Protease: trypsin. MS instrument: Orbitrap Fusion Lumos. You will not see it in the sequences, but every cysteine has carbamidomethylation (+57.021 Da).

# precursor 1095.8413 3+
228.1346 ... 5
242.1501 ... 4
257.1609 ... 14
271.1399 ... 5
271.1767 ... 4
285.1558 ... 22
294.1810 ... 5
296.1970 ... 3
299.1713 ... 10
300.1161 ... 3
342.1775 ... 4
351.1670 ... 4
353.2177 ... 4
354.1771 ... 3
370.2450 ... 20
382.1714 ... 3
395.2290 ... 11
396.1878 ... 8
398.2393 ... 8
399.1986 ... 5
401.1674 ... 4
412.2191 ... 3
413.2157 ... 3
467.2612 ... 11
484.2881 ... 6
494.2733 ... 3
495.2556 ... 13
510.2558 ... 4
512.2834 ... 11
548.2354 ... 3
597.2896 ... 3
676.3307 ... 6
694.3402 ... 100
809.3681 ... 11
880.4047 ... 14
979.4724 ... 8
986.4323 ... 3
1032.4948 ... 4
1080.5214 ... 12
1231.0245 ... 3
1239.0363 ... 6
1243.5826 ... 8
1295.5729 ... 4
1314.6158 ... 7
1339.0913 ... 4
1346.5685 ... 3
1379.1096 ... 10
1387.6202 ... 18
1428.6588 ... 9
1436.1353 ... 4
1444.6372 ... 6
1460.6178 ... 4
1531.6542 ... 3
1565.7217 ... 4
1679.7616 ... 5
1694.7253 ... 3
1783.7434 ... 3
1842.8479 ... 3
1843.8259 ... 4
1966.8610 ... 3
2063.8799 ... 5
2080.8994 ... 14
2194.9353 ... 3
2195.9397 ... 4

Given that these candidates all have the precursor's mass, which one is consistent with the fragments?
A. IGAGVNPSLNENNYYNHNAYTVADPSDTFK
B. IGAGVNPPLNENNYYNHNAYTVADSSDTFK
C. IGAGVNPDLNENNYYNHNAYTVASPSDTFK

Answer: A
How many b and y ions match? 23 for A, 11 for B and 13 for C.

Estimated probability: 0.99
Ions assigned: 294.18 [y2]; 395.23 [y3]; 510.26 [y4]; 597.29 [y5]; 694.34 [y6]; 809.37 [y7]; 880.40 [y8]; 979.47 [y9]; 1080.52 [y10]; 1243.58 [y11]; 1314.62 [y12]; 1428.66 [y13]; 1565.72 [y14]; 1679.76 [y15]; 1239.04 [y21 2+]; 1295.57 [y22 2+]; 1339.09 [y23 2+]; 1387.62 [y24 2+]; 1444.64 [y25 2+]; 242.15 [b3]; 299.17 [b4]; 398.24 [b5]; 512.28 [b6]; 676.33 [y6-H2O]; 1379.11 [y24-NH3 2+]; 1436.14 [y25-NH3 2+]; 494.27 [b6-H2O]; 495.26 [b6-NH3]; 271.18 [a4]; 370.25 [a5]; 484.29 [a6]; 228.13 [int. LN]; 271.14 [int. GVN]; 285.16 [int. GAGV]; 300.12 [int. DPS]; 342.18 [int. AGVN]; 401.17 [int. PSDT]; 412.22 [int. NPSL]; 548.24 [int. PSDTF]